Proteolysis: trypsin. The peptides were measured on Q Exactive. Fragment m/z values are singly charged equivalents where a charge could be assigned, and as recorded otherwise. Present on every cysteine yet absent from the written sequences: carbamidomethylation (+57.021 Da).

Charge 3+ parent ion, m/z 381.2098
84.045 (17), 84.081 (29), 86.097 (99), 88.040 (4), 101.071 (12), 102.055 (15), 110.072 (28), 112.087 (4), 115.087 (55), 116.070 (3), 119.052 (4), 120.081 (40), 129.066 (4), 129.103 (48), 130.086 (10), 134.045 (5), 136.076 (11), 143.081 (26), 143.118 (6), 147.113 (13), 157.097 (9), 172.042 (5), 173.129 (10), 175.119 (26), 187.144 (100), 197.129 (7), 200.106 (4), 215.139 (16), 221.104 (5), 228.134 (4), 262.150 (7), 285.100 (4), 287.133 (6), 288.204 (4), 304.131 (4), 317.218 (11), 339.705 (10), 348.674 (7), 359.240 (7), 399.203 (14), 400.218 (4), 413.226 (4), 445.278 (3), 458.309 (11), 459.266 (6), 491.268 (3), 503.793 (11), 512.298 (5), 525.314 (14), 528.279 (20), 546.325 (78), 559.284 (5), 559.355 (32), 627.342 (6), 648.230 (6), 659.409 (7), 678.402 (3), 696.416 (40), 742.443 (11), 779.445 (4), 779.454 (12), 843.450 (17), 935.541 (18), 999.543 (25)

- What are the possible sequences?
  - AAGVM[Oxidation]HTVALR (prob. 99%)

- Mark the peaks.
  L/I immonium	86.097
H immonium	110.072
R-NH3 immonium	112.087
a2	115.087
b2	143.081
y1	175.119
b3	200.106
int. AGV	228.134
y2	288.204
int. GVM[Oxidation]	304.131
y6-H2O++	339.705
y3	359.240
y7-H2O++	413.226
y4	458.309
y9-H2O++	491.268
y5	559.355
y6-H2O	678.402
y6	696.416
y7-CH4SO	779.454
y7	843.450
y9-CH4SO	935.541
y9	999.543

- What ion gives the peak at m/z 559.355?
  m/z 559.355 is identified as y5, representing the last 5 residues (TVALR), charge 1+.

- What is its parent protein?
  Plastidial pyruvate kinase 2 (PKP2, Q9FLW9), residues 429 to 439; it is shared, with other genes numbering 1.